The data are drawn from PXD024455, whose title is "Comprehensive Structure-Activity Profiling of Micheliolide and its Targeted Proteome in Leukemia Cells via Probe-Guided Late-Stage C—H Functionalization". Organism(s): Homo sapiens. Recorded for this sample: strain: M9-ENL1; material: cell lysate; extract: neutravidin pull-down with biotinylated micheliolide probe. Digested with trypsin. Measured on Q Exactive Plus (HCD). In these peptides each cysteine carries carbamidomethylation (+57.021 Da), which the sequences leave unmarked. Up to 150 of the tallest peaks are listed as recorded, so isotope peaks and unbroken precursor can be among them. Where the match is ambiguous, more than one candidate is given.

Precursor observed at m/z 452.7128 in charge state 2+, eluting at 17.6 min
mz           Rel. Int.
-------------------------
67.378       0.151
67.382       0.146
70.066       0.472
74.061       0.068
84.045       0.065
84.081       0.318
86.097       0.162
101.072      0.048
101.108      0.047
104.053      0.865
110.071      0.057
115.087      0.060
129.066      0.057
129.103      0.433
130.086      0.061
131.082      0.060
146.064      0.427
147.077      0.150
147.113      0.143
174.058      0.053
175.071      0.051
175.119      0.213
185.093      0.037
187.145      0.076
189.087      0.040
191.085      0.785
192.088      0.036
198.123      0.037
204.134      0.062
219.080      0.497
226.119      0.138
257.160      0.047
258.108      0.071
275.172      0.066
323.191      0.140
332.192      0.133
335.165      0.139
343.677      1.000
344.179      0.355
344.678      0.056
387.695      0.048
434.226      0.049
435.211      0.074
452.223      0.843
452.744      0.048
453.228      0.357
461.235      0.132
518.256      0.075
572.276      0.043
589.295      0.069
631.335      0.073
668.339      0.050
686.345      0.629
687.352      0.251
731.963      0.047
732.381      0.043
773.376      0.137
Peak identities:
| m/z | ion |
|---|---|
| 147.11 | y1+ |
| 275.17 | y2+ |
| 332.19 | y3+ |
| 461.24 | y4+ |
| 589.30 | y5+ |
| 686.35 | y6+ |
| 343.68 | y6++ |
| 773.38 | y7+ |
| 219.08 | b2+ |
| 129.10 | y1-H2O+ |
| 130.09 | y1-NH3+ |
| 257.16 | y2-H2O+ |
| 668.34 | y6-H2O+ |
| 335.17 | y6-NH3++ |
| 191.09 | a2+ |
| 185.09 | SP internal |
| 198.12 | PQ-CO internal |
| 226.12 | PQ internal |
| 258.11 | QE internal |
| 70.07 | immonium P |
| 84.05 | immonium E-H2O |
| 84.08 | immonium K-NH3 |
| 101.07 | immonium Q |
| 101.11 | immonium K |
| 104.05 | immonium M |
| 192.09 | a2+ isotope |
| 344.18 | y6++ isotope |
| 344.68 | y6++ 2nd isotope |
| 687.35 | y6+ isotope |
Candidate peptides: {"MSPQEGQK": 0.99}
Chemical formula: C36H61N11O14S; Precursor error: -1.1 ppm; Share of listed intensity explained: 66%; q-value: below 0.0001; Measured neutral mass: 903.411 Da; Residues whose order the peaks leave open: none